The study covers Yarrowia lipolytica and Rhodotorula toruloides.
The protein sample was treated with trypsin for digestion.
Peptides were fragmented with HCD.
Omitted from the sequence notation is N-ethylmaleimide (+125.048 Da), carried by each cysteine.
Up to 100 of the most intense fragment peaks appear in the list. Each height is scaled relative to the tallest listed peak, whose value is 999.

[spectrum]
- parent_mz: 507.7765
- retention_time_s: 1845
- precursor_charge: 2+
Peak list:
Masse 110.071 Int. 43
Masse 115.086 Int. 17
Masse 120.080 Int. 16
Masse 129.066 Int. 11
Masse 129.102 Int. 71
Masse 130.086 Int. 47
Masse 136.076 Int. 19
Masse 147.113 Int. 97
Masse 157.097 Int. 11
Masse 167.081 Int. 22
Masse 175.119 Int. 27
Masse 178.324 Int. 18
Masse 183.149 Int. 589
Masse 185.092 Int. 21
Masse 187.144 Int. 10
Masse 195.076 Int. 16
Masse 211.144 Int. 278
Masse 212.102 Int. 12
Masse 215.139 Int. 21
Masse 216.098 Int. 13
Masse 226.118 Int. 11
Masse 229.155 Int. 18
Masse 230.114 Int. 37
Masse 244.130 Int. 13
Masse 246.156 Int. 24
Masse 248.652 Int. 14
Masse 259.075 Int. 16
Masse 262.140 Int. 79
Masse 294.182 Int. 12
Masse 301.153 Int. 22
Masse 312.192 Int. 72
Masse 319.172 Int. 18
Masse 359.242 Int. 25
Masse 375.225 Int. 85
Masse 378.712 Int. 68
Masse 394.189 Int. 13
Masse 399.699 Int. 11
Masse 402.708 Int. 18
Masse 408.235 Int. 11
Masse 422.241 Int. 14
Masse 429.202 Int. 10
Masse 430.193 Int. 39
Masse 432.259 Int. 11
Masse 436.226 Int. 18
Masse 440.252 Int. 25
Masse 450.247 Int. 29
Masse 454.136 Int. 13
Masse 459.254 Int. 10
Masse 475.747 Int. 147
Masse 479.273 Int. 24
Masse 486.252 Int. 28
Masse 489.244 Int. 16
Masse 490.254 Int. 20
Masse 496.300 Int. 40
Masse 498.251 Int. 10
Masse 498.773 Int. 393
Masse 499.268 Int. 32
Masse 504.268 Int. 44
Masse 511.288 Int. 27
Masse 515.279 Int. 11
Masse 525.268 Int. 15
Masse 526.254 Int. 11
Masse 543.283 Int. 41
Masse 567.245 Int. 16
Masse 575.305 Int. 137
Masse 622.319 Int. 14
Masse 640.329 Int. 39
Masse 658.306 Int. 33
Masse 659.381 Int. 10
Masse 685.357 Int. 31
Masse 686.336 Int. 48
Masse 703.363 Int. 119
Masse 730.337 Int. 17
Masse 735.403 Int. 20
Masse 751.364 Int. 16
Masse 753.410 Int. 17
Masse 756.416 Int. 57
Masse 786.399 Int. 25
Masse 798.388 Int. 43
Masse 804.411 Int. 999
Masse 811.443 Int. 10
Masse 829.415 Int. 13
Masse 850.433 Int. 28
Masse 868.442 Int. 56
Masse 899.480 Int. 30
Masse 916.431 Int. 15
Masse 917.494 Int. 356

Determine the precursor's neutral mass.
1013.538 Da, the result of (m/z minus 1.00728) times 2.

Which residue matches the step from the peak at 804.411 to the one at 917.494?
The step is 113.083; leucine or isoleucine (L/I) has residue mass 113.084 and matches it.

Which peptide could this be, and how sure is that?
- PLTQAELDK 0.99

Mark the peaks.
- y1, 147.11
- y2, 262.14
- y3, 375.23
- y4, 504.27
- y5, 575.31
- y6, 703.36
- y7, 804.41
- y7^2, 402.71
- y8, 917.49
- y8^2, 459.25
- b2, 211.14
- b3, 312.19
- b4, 440.25
- b5, 511.29
- b6, 640.33
- b7, 753.41
- b8, 868.44
- y1-18, 129.10
- y1-17, 130.09
- y2-18, 244.13
- y4-18, 486.25
- y6-18, 685.36
- y6-17, 686.34
- y7-18, 786.40
- y8-18, 899.48
- y8-18^2, 450.25
- b3-18, 294.18
- b4-18, 422.24
- b6-18, 622.32
- b7-18, 735.40
- b8-18, 850.43
- a2, 183.15
- prec-18^2, 498.77
- prec-17^2, 499.27
- LT-28 internal, 187.14
- TQ-18 internal, 212.10
- LT internal, 215.14
- TQ internal, 230.11
- TQA internal, 301.15
- AELD internal, 429.20
- TQAE internal, 430.19

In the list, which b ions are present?
b2, b3, b4, b5, b6, b7 and b8.

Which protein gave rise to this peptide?
Uncharacterized protein (FGENESH: predicted gene_2.99, A0A0K3C5S7, Rhodotorula toruloides), residues 639 to 647 (not unique: other genes encoding it, 2).

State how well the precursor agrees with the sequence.
The error is -0.9 ppm relative to the theoretical m/z of 507.7769.

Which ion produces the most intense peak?
Ion: y7. m/z: 804.411. Corresponds to the last 7 residues (TQAELDK), charge 1+.